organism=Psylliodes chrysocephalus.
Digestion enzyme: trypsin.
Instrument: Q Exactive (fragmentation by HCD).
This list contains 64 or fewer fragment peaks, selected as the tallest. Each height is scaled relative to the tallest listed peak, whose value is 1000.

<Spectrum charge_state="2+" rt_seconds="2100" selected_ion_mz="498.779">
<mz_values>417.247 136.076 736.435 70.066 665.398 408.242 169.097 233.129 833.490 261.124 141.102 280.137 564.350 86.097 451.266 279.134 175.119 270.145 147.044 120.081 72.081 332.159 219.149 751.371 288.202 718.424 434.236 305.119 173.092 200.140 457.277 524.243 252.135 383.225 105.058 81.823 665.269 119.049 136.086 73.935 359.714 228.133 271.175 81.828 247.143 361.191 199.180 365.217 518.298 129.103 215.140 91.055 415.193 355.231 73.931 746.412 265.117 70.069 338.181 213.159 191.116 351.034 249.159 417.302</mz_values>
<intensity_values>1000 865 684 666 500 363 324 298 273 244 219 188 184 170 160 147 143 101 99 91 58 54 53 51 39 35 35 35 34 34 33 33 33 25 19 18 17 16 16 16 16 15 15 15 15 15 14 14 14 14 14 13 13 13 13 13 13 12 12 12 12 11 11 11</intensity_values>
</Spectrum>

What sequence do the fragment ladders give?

Since the precursor at m/z 498.779 has charge 2+, its neutral mass is 995.543 Da.

y series, C-terminal end first, starting from the mass of water plus a proton (19.018):
y1 175.119: +156.101 = R
y2 288.202: +113.083 = L/I
y3 451.266: +163.064 = Y
y4 564.350: +113.084 = L/I
y5 665.398: +101.048 = T
y6 736.435: +71.037 = A
y7 833.490: +97.055 = P
From the final y ion to the full peptide (MH+): 163.06 = Y

Stepping through the b ions from the N-terminus, beginning from a proton (1.007):
b2 261.124: +260.117 = possibly L/I + M(+15.99), or P + Y
b3 332.159: +71.035 = A

The matching peptide is YPATLYLR; 995.544 Da is its calculated mass. Note that the steps do not separate L from I.

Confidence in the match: 0.99
Ions assigned:
- Imm-P, 70.07
- Imm-L/I, 86.10
- Imm-Y, 136.08
- PA-CO internal, 141.10
- PA internal, 169.10
- AT internal, 173.09
- y1, 175.12
- TL internal, 215.14
- a2, 233.13
- PAT-H2O internal, 252.14
- b2, 261.12
- PAT internal, 270.15
- y2-NH3, 271.18
- y2, 288.20
- b3, 332.16
- y6-H2O^2, 359.71
- y7-H2O^2, 408.24
- b4-H2O, 415.19
- y7^2, 417.25
- y3-NH3, 434.24
- y3, 451.27
- y4, 564.35
- y5, 665.40
- y6-H2O, 718.42
- y6, 736.44
- y7, 833.49